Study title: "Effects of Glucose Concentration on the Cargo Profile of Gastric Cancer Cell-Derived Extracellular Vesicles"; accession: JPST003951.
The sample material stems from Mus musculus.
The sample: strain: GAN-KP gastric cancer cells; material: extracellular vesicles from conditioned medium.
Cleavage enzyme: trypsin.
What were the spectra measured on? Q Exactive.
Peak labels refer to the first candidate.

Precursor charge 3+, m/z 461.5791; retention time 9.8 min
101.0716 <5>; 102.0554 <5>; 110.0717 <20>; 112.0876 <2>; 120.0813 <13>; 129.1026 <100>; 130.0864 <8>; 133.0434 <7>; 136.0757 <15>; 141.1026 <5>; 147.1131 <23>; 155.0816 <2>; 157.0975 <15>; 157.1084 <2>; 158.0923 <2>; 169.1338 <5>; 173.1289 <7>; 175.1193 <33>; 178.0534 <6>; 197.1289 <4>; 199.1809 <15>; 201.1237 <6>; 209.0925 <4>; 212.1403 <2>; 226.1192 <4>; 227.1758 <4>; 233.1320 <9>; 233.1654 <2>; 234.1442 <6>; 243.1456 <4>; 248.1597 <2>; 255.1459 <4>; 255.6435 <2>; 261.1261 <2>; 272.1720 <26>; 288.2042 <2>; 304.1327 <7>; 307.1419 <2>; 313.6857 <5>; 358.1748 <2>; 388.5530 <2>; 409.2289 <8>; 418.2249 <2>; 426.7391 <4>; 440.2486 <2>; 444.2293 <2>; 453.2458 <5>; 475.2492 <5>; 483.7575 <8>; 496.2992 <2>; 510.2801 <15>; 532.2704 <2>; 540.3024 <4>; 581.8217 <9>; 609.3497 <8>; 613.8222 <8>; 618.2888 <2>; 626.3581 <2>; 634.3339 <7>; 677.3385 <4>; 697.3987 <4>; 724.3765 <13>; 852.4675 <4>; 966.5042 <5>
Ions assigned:
175.1193	y1
272.1720	y2
409.2289	y3
510.2801	y4
255.6435	y4^2
609.3497	y5
724.3765	y6
852.4675	y7
426.7391	y7^2
966.5042	y8
483.7575	y8^2
540.3024	y9^2
613.8222	y10^2
157.0975	b2
304.1327	b3
157.1084	y1-H2O
158.0923	y1-NH3
255.1459	y2-NH3
418.2249	y7-NH3^2
475.2492	y8-NH3^2
581.8217	y10-CH4SO^2
129.1026	a2
440.2486	precursor-CH4SO^3
173.1289	int. VT-CO
201.1237	int. VT
233.1320	int. M[Oxidation]I-CO
243.1456	int. NK
261.1261	int. M[Oxidation]I
358.1748	int. NKD
110.0717	imm H
112.0876	imm R-NH3
Top candidate: GVM[Oxidation]INKDVTHPR (0.99)
Precursor mass error: +1.3 ppm | Matched intensity: 65% | Bonds covered: 10 of 11 | From protein: T-complex protein 1 subunit gamma (Cct3, P80318) | Position in protein: 217-228 | Species: Mus musculus | Neutral mass: 1381.715 Da | Stretches of unproven order: G1-V2